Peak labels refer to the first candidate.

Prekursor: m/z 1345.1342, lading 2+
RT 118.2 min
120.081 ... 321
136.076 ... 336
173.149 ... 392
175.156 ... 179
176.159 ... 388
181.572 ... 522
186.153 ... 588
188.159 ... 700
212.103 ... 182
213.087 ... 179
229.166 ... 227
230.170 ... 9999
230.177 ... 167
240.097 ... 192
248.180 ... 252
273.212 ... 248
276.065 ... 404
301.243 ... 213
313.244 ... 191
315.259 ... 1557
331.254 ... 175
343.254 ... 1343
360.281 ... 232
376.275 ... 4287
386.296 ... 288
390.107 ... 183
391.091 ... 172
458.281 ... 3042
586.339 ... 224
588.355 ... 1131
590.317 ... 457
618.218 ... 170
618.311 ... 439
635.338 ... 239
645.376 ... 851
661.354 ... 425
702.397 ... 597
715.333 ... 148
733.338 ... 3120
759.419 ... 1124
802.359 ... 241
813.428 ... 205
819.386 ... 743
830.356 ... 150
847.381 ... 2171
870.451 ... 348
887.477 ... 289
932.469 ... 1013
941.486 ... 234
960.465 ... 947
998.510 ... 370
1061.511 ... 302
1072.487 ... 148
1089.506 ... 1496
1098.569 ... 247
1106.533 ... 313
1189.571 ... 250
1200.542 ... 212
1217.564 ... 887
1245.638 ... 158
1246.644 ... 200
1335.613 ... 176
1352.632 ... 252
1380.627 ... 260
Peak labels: 230.170 = intact tag | 376.275 = y(1) | 733.338 = b(4) | 458.281 = b(2) | 847.381 = b(5) | 315.259 = a(1) | 1089.506 = b(7) | 343.254 = b(1) | 588.355 = y(3) | 759.419 = y(6) | 932.469 = a(6) | 960.465 = b(6) | 1217.564 = b(8) | 645.376 = y(4) | 819.386 = a(5) | 702.397 = y(5) | 590.317 = a(3) | 618.311 = b(3) | 276.065 = DC(cam) internal | 998.510 = y(8)-NH3 | 870.451 = y(7)-NH3 | 136.076 = Imm-Y | 120.081 = Imm-F | 1061.511 = a(7) | 887.477 = y(7) | 1380.627 = b(9) | 1352.632 = a(9) | 1189.571 = a(8) | 1098.569 = y(9)-CH4SO | 1200.542 = b(8)-NH3 | 1246.644 = y(10)-CH4SO isotope | 390.107 = C(cam)DN internal | 212.103 = GGP internal | 213.087 = PD internal | 391.091 = DC(cam)D internal | 1245.638 = y(10)-CH4SO | 830.356 = b(5)-NH3 | 1072.487 = b(7)-NH3 | 715.333 = b(4)-H2O
Candidates: {"(tmt)-IDC(cam)DNLEQYFM(ox)QQGGGPDK(tmt)": "secure"}
Formula: C109[13C]8H179N27[15N]2O39S2 | Calculated mass: 2688.2565 Da | Intensity explained: 85% | Protein: ATP-dependent RNA helicase DDX1 (Ddx1, Q91VR5) | Position in protein: 517-535 | Observed mass: 2688.254 Da

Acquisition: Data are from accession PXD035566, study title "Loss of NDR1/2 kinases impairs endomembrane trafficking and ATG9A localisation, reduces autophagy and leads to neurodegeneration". The sample was taken from Mus musculus. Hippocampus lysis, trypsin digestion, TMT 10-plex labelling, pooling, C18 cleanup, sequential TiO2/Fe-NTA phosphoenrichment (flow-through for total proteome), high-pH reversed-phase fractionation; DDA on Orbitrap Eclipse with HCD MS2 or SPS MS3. Recorded for this sample: strain: C57BL/6J background; material: hippocampus; time: postnatal day 20; extract: total proteome (phospho-enrichment flow-through), high-pH reversed-phase fraction; tmt mix: 5 control and 5 Ndr1/2 double knockout hippocampi; fraction: high-pH fraction 4. Proteins were subjected to digestion with trypsin. Instrument: Orbitrap Eclipse; fragmentation: HCD.